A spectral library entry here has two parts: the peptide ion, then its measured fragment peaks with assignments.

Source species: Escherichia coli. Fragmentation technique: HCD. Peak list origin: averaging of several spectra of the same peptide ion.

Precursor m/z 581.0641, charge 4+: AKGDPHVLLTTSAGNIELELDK
- peak 171.113 I=327
- peak 172.072 I=130 (int(GN))
- peak 175.119 I=349
- peak 183.113 I=170 (b2-NH3)
- peak 185.165 I=232 (int(VL-CO))
- peak 187.108 I=403
- peak 197.128 I=193 (int(LT-H2O))
- peak 199.180 I=410
- peak 200.139 I=443 (b2)
- peak 201.123 I=133
- peak 213.160 I=148 (int(VL))
- peak 215.139 I=298 (int(LT))
- peak 225.124 I=143
- peak 228.134 I=175 (int(NI))
- peak 232.111 I=629
- peak 235.119 I=307 (int(PH))
- peak 240.134 I=275 (b3-NH3)
- peak 243.109 I=162 (int(AGN))
- peak 244.165 I=286
- peak 262.139 I=449 (y2)
- peak 299.172 I=158
- peak 327.166 I=221
- peak 372.187 I=833 (b4)
- peak 375.224 I=438 (y3)
- peak 447.271 I=130 (int(PHVL))
- peak 490.263 I=256
- peak 504.267 I=330 (y4)
- peak 560.356 I=162 (int(PHVLL))
- peak 589.333 I=312
- peak 617.351 I=766 (y5)
- peak 702.402 I=366
- peak 703.416 I=361
- peak 705.367 I=161 (b7)
- peak 728.382 I=246 (y6-H2O)
- peak 746.393 I=999 (y6)
- peak 815.488 I=316
- peak 816.493 I=466
- peak 859.473 I=244 (y7)
- peak 920.481 I=163
- peak 931.530 I=184 (b9)
Conf.: almost certain